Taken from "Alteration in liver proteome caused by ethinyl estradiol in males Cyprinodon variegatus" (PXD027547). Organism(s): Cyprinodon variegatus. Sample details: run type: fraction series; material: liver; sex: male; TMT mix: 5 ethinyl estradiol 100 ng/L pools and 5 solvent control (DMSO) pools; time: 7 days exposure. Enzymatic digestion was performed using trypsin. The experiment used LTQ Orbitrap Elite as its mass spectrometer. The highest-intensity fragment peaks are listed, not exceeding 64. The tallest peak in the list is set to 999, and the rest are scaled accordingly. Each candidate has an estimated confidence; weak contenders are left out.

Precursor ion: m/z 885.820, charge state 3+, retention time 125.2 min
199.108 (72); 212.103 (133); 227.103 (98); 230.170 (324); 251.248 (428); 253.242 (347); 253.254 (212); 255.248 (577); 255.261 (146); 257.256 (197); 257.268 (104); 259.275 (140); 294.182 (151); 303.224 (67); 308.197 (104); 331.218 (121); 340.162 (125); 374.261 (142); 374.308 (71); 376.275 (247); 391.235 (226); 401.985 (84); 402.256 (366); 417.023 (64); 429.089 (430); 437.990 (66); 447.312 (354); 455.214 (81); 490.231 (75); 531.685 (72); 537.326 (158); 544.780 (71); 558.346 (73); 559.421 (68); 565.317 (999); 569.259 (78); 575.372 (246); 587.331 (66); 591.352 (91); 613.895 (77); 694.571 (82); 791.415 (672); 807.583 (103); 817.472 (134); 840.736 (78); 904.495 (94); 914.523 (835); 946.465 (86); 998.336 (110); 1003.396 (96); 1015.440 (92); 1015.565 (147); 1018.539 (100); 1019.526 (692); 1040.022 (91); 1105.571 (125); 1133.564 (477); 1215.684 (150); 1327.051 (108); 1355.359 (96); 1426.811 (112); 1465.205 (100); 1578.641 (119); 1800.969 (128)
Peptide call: [TMT6plex]-TAYPELDNPPLTVTPNQQAK[TMT6plex] [secure]
Calculated monoisotopic mass: 2654.4321 Da | Intensity explained: 57% | Bond coverage: 14 of 19 | Precursor neutral mass: 2654.438 Da | Residues the ladder does not order: P4-E5, P9-L11, T12-V13, N16-Q17
Assignments: y1 at 376.275, y2 at 447.312, y3 at 575.372, y5 at 817.472, y6 at 914.523, y7 at 1015.565, y9 at 1215.684, b1 at 331.218, b2 at 402.256, b3 at 565.317, b5 at 791.415, b6 at 904.495, b7 at 1019.526, b8 at 1133.564, y3-NH3 at 558.346, a1 at 303.224, a2 at 374.261, a3 at 537.326, a8 at 1105.571, int. TP at 199.108, int. NP at 212.103, int. PE at 227.103, int. PPL at 308.197, int. PNQ at 340.162, int. PELD at 455.214, int. PELDN at 569.259, tag ion at 230.170